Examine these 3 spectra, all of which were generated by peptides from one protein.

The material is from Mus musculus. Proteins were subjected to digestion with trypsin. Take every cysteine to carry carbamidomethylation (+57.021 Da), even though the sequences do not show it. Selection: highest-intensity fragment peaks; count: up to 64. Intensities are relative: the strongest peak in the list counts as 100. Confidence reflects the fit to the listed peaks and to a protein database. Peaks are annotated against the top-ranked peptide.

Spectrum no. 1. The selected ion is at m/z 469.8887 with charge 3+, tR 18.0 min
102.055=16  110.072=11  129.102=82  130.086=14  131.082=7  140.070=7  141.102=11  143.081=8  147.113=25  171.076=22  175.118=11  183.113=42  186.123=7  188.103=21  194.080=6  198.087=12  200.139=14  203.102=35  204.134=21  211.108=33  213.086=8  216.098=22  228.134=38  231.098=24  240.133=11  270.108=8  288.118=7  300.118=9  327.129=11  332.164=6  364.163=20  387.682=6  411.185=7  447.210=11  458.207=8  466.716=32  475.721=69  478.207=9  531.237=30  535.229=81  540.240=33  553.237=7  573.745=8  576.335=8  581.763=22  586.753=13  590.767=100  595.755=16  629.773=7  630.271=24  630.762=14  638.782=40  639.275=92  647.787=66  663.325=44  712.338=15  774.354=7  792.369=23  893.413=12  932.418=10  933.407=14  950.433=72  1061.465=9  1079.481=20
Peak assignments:
y11(2+) 590.767
y12-17(2+) 639.275
y1-18 129.102
y5 535.229
y9 950.433
y9(2+) 475.721
y12(2+) 647.787
y6 663.325
y12-18(2+) 638.782
b2 228.134
int. TE-28 203.102
y10(2+) 540.240
b2-17 211.108
y9-18(2+) 466.716
y10-18(2+) 531.237
y1 147.113
int. TE 231.098
y7 792.369
int. NT 216.098
y11-18(2+) 581.763
y2 204.134
int. NT-28 188.103
y3 364.163
y10 1079.481
E immonium 102.055
a2 200.139
y1-17 130.086
y9-17 933.407
y8 893.413
int. NT-18 198.087
y8(2+) 447.210
y9-18 932.418
y10-18 1061.465
y4 478.207
int. TE-18 213.086
int. TEG-18 270.108
int. TEG 288.118
y7-18 774.354
y2-18 186.123
y6(2+) 332.164
y7-18(2+) 387.682
Likeliest peptide: LNTEGTEKGNCGK [confident]

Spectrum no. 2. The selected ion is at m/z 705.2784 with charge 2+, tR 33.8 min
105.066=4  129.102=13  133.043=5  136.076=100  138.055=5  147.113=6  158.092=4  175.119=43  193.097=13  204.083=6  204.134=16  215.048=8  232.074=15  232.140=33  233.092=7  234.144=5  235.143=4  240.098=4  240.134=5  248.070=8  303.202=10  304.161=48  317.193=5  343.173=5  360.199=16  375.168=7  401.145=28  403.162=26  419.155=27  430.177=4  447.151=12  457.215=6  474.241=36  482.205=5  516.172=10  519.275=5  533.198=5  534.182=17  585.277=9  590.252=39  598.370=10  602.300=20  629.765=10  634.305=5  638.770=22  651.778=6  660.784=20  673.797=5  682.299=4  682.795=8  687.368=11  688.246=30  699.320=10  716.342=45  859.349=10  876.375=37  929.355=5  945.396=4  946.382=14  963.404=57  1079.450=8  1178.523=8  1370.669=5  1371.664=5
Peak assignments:
Y immonium 136.076
y8 963.404
y6 716.342
y1 175.119
y7 876.375
y4 474.241
y2 232.140
a4 419.155
y5 602.300
b5 534.182
y3 360.199
y8-17 946.382
b4 447.151
b5-18 516.172
y7-17 859.349
y6-17 699.320
y5-17 585.277
int. SC 248.070
y4-17 457.215
y8(2+) 482.205
C(cam) immonium 133.043
y3-17 343.173
y7-17(2+) 430.177
y8-18 945.396
y1-17 158.092
Likeliest peptide: (pyro)-QDGYSCNQNQGR [confident]

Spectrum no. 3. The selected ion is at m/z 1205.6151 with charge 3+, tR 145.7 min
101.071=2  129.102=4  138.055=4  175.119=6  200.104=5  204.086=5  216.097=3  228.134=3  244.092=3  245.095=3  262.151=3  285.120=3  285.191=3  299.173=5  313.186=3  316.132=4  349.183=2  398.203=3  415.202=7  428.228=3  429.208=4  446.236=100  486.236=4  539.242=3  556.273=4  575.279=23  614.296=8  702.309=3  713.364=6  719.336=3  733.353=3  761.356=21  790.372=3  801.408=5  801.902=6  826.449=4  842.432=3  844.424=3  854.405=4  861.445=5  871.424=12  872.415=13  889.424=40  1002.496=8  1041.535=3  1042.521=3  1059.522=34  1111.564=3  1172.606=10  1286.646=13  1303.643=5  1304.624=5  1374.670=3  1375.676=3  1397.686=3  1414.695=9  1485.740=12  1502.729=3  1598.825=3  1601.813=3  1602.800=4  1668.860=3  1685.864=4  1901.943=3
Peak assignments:
y4 446.236
y9 1059.522
y5 575.279
y6 761.356
b9-17 872.415
y11 1286.646
b9-18 871.424
y13 1485.740
y10 1172.606
y12 1414.695
int. PM(ox)AVAQ 614.296
y8 1002.496
int. GLPM(ox) 415.202
y1 175.119
b13 1303.643
int. VAQ 299.173
int. AQ 200.104
int. PM(ox)A 316.132
b6 556.273
y15 1685.864
a2 129.102
y4-17 429.208
int. PM(ox)AVA 486.236
b6-17 539.242
y14 1598.825
b7 719.336
y12-17 1397.686
b14 13C 1375.676
y4-18 428.228
int. QV 228.134
b16 1601.813
int. PM(ox) 245.095
b15 1502.729
b4 313.186
a4 285.191
y2 262.151
int. NE 244.092
b7-17 702.309
int. SQ 216.097
b14 1374.670
Q immonium 101.071
y3 349.183
Likeliest peptide: GVGVNEYGLPM(ox)AVAQVLSQSLAQNLGIQWEPSSR [confident]

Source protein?
Disintegrin and metalloproteinase domain-containing protein 23 (Adam23, Q9R1V7).

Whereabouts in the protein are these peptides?
GVGVNEYGLPMAVAQVLSQSLAQNLGIQWEPSSR (410-443), QDGYSCNQNQGR (584-595), LNTEGTEKGNCGK (627-639).

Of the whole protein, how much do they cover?
Of 829 residues, they cover 59 (7%).